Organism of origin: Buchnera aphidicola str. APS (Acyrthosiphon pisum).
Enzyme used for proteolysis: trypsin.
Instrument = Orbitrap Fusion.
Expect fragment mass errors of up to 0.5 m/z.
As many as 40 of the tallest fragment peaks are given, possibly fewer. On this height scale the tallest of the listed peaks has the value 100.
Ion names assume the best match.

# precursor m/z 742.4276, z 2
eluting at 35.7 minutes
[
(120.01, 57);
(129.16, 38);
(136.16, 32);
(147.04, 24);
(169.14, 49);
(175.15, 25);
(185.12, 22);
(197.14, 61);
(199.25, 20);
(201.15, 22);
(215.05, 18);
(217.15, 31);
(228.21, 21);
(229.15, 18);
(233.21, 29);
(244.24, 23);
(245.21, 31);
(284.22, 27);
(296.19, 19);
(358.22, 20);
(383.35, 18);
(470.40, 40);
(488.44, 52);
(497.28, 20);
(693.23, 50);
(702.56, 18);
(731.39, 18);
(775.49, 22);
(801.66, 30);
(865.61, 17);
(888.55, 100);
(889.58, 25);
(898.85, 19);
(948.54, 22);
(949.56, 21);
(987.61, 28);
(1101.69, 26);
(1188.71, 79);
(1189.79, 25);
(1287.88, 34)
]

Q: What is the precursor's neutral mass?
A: Neutral mass: 1482.841 Da; formula: (m/z − 1.00728) × 2.

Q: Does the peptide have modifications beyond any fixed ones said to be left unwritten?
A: None.

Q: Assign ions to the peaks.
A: 169.14 (a(2)); 175.15 (y(1)); 197.14 (b(2)); 296.19 (b(3)); 358.22 (y(3)-NH3); 383.35 (b(4)); 470.40 (y(4)-H2O); 488.44 (y(4)); 497.28 (b(5)); 693.23 (y(13)++); 702.56 (y(6)); 801.66 (y(7)); 888.55 (y(8)); 889.58 (y(8) isotope); 987.61 (y(9)); 1101.69 (y(10)); 1188.71 (y(11)); 1189.79 (y(11) isotope); 1287.88 (y(12))

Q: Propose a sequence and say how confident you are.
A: VPVSNVSVVDLTVR
Confidence in the match: confident, 99%
Other contenders: none in contention